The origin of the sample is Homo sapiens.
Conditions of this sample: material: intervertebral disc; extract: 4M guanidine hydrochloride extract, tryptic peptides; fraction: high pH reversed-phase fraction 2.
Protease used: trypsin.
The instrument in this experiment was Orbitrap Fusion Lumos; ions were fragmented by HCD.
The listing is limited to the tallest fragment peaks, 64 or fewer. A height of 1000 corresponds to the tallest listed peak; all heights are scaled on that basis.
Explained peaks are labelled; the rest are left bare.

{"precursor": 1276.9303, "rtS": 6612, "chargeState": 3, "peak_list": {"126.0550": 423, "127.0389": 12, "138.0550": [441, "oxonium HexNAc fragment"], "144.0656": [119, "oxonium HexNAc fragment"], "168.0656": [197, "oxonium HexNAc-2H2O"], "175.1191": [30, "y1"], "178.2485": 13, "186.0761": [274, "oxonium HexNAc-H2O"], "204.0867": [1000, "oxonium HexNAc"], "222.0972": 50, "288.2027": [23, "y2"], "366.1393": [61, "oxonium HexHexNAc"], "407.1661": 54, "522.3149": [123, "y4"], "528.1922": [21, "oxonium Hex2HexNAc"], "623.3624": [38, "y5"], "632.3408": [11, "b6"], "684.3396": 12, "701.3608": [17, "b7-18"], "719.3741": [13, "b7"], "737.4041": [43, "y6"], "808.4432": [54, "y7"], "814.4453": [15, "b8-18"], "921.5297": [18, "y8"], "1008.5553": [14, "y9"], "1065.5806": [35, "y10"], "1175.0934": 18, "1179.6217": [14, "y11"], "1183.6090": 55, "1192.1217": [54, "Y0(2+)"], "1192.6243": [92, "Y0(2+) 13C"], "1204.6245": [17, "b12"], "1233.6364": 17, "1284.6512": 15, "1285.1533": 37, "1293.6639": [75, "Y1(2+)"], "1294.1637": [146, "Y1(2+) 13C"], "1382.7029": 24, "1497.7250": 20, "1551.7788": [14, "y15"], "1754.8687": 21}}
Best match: LGLSFNSISAVDNGSLANTPHLR with an N-glycan of about 1445 Da, composition not settled, taking the precursor as the M+1 isotope peak - fairly high, 90%
Precursor neutral mass: 3827.769 Da